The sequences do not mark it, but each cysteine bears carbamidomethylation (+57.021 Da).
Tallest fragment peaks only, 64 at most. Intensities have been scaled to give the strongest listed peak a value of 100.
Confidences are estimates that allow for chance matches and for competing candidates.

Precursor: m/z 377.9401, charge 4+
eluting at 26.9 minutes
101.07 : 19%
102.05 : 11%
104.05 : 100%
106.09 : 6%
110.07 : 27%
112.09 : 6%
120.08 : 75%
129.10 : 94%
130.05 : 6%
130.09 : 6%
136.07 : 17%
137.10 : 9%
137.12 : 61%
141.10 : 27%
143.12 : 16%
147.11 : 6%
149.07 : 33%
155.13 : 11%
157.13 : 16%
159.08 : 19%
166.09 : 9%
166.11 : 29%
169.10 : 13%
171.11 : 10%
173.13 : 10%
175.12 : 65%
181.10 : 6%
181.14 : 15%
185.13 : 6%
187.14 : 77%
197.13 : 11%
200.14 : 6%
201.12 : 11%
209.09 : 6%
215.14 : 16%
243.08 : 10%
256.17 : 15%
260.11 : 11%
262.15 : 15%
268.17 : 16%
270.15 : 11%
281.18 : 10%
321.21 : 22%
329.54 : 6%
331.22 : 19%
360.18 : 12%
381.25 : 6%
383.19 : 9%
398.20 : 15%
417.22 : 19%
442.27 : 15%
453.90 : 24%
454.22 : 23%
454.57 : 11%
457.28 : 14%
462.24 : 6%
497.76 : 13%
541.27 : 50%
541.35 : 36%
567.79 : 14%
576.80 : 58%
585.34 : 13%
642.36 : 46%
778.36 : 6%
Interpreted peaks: y(1) (175.12); y(2) (331.22); y(2)^2 (166.11); y(5)^2 (398.20); y(6)^2 (462.24); y(7)^2 (497.76); y(8)^2 (541.27); y(9)^2 (576.80); y(10)^3 (417.22); b(2) (260.11); y(5)-17 (778.36); y(9)-18^2 (567.79); b(2)-17 (243.08); Imm-Q (101.07); Imm-M (104.05); Imm-R-17 (112.09); Imm-Y (136.07)
Match: MQPASAKWYDRR
Probability correct: 0.99
Formula: C66H101N21O18S
Calculated mass: 1507.7354 Da
Explained intensity: 33%
Backbone bonds with an ion: 8 of 11
Protein: Prostaglandin E synthase 3 (PTGES3, Q15185)
Residues the ladder does not order: M1-Q2, W8-D10

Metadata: The sample analysed here came from Homo sapiens. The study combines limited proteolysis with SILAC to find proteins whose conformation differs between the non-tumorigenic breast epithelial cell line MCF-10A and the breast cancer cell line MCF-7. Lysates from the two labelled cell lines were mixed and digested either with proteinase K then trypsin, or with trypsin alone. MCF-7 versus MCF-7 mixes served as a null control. Peptides were generated by digestion with trypsin. The experiment used HCD for fragmentation.